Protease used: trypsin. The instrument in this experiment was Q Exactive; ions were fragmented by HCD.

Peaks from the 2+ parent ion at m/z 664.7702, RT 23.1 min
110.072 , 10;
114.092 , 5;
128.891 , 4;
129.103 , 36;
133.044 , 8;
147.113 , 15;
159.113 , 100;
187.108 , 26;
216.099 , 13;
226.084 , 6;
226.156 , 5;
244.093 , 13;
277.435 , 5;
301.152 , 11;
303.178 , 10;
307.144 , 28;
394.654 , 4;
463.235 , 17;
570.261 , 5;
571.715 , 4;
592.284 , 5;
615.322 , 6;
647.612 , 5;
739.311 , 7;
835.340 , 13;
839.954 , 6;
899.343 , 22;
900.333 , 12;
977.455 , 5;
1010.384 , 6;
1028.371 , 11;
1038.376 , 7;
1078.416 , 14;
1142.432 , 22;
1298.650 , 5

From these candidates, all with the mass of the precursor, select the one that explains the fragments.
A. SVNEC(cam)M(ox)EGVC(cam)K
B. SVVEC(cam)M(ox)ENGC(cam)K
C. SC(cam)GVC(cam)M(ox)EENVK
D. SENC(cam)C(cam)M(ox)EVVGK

A, which is SVNEC(cam)M(ox)EGVC(cam)K. Tally of matched b and y ions: 10 for A, 5 for B, 1 for C and 1 for D.

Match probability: 99%
Peak identities: {"159.11": "a2", "129.10": "y1-H2O", "307.14": "y2", "187.11": "b2", "1142.43": "y9", "899.34": "y7", "463.24": "y4", "147.11": "y1", "244.09": "internal NE", "835.34": "y7-CH4SO", "216.10": "internal NE-CO", "301.15": "b3", "133.04": "Imm-C(cam)", "739.31": "y6", "1010.38": "y8-H2O", "226.08": "internal NE-H2O", "592.28": "y5", "571.72": "y9^2"}